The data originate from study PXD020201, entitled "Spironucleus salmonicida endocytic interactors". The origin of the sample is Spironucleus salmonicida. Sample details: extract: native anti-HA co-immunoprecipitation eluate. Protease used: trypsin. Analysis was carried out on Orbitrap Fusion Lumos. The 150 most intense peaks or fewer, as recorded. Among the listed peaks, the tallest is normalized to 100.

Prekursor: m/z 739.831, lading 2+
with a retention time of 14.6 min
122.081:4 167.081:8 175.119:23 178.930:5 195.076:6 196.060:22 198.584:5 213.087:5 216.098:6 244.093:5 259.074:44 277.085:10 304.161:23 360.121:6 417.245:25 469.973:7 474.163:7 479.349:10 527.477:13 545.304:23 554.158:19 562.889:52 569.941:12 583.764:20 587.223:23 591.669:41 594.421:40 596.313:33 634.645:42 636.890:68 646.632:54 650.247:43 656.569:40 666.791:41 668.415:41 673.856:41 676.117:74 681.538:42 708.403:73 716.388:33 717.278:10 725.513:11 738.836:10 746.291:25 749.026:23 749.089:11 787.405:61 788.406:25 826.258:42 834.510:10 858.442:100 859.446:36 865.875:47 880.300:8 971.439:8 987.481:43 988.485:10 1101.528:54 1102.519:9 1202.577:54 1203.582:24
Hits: {"EM(ox)TNEANQQLER": 0.99}
Formula: C57H95N19O25S
Calculated monoisotopic mass: 1477.6467 Da
Cleavages seen: 9 of 11
Source protein: Uncharacterized protein (SS50377_12940, V6LRU9)
Taxon: Spironucleus salmonicida
Observed mass: 1477.647 Da
Peak assignments:
m/z 175.119: y1
m/z 304.161: y2
m/z 417.245: y3
m/z 545.304: y4
m/z 787.405: y6
m/z 858.442: y7
m/z 987.481: y8
m/z 1101.528: y9
m/z 1202.577: y10
m/z 277.085: b2
m/z 666.791: y11-NH3²⁺
m/z 213.087: b2-CH4SO
m/z 259.074: b2-H2O
m/z 360.121: b3-H2O
m/z 474.163: b4-H2O
m/z 788.406: y6 M+1
m/z 859.446: y7 M+1
m/z 988.485: y8 M+1
m/z 1203.582: y10 M+1